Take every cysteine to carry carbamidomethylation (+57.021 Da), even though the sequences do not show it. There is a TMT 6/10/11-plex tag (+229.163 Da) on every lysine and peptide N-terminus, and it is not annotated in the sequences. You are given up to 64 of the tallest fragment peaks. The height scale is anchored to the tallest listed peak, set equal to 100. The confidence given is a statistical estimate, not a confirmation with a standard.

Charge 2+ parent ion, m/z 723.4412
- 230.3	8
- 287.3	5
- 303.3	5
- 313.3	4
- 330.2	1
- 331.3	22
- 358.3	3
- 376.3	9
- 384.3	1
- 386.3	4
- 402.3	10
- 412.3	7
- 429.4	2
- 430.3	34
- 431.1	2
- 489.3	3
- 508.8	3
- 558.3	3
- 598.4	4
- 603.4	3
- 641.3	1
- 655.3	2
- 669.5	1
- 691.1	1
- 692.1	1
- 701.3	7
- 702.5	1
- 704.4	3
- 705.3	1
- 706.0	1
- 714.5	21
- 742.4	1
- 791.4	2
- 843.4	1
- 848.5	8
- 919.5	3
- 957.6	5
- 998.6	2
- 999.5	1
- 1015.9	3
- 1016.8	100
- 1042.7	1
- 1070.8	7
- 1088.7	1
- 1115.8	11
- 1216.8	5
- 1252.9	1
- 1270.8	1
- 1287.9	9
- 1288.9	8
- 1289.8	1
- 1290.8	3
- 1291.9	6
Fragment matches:
y1 +K	376.3
y2 +I	489.3
y3 +N	603.4
y4 +T	704.4
y5 +S	791.4
y6 +G	848.5
y7 +A	919.5
y8 +P	1016.8
y8(2+)	508.8
y9 +V	1115.8
y9(2+)	558.3
b1 +T	331.3
b2 +V	430.3
b4 +PA	598.4
b6 +GS	742.4
b8 +TN	957.6
b9 +I	1070.8
y1-H2O	358.3
y8-H2O	998.6
b2-H2O	412.3
a1	303.3
a2	402.3
b2 13C	431.1
y4 13C	705.3
Proposed peptide: TVPAGSTNIK
Probability: 0.99
Close rivals: -
Modified residues: only the fixed ones | Chemical formula: C58[13C]8H114N14[15N]2O19 | Monoisotopic mass: 1444.8655 Da | Mass error: +1.6 ppm | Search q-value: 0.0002 | Protein: Ras-related protein Rab-1A (PAPYR_11699, A0ABQ8U363) | Location: 104-113 | Taxon: Paratrimastix pyriformis | Precursor neutral mass: 1444.868 Da | Residues the ladder does not order: none

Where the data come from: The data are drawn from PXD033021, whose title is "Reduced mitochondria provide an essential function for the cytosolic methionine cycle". Sample species: Paratrimastix pyriformis. Conditions of this sample: material: cells; tmt channels: differential centrifugation subcellular fractions (LOPIT). Peptides were generated by digestion with trypsin. Run on Orbitrap Fusion, fragmented with CID. Expect fragment mass errors of up to 0.5 m/z.